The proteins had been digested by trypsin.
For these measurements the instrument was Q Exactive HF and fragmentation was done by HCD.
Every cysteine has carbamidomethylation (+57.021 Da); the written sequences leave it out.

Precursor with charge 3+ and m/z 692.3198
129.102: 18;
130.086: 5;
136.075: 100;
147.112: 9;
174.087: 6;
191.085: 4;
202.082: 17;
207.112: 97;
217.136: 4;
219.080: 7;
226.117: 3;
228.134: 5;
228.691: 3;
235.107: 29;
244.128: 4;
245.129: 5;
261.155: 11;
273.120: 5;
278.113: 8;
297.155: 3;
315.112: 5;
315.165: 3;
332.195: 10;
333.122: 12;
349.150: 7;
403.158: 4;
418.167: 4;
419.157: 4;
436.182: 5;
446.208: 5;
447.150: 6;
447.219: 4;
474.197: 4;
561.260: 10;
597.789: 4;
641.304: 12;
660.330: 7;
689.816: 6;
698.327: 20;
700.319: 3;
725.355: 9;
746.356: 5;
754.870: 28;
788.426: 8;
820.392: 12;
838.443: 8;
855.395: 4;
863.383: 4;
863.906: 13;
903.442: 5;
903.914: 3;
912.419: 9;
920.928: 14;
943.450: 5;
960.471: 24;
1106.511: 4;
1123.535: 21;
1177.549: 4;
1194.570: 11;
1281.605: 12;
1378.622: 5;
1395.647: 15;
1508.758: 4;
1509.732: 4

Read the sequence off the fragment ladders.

Charge 3+ and m/z 692.3198 put the neutral mass of the precursor at 2073.938 Da.

Reading from the C-terminal end, the y series starts at water plus a proton (19.018):
y1 147.112: +128.094 = K
y2 261.155: +114.043 = N
y3 332.195: +71.040 = A
y4 447.219: +115.024 = D
y5 561.260: +114.041 = N
y6 660.330: +99.070 = V
y7 788.426: +128.096 = K
y9 960.471: +172.045 = a gap that could be D + G
y10 1123.535: +163.064 = Y
y11 1194.570: +71.035 = A
y12 1281.605: +87.035 = S
y13 1395.647: +114.042 = N
The gap from the last y ion to the whole peptide (MH+) is 679.30, which corresponds to residues left unassigned

b fragments, read from the N-terminus, starting with one proton (1.007):
b2 235.107: +234.100 = a gap that could be A + Y, or F + S, or H + P
b3 349.150: +114.043 = N
b4 436.182: +87.032 = S

b 436.182 plus y 1395.647 differs from the neutral mass plus two protons by 244.12 = a gap that could be F + P, or L/I + M

From these steps alone: [234.100 Da]NS[244.12 Da]NSAY[172.045 Da]KVNDANK.

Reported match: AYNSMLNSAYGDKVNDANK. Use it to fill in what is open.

234.100 = AY (calculated 234.100)
244.12 = ML (calculated 244.125)
172.045 = GD (calculated 172.048)
Total: 2073.943 Da calculated, 2073.938 Da from the precursor.

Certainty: 99%
What each peak is:
y1-H2O 129.102
y1-NH3 130.086
imm. Y 136.075
y1 147.112
internal NS-CO 174.087
internal SM-CO 191.085
internal NS 202.082
a2 207.112
internal ML-CO 217.136
internal SM 219.080
internal LN 228.134
b2 235.107
y2-NH3 244.128
internal ML 245.129
y2 261.155
internal NSA 273.120
internal YN 278.113
internal NSM-H2O 315.112
y3-NH3 315.165
y3 332.195
internal NSM 333.122
b3 349.150
b4-H2O 418.167
b4-NH3 419.157
b4 436.182
internal NSML 446.208
y4 447.219
y5 561.260
y11(2+) 597.789
y12(2+) 641.304
y6 660.330
y13-NH3(2+) 689.816
y13(2+) 698.327
y14-NH3(2+) 746.356
y14(2+) 754.870
y7 788.426
y15(2+) 820.392
y16-NH3(2+) 855.395
y16(2+) 863.906
y17-NH3(2+) 912.419
y17(2+) 920.928
y9-NH3 943.450
y9 960.471
y10-NH3 1106.511
y10 1123.535
y11-NH3 1177.549
y11 1194.570
y12 1281.605
y13-NH3 1378.622
y13 1395.647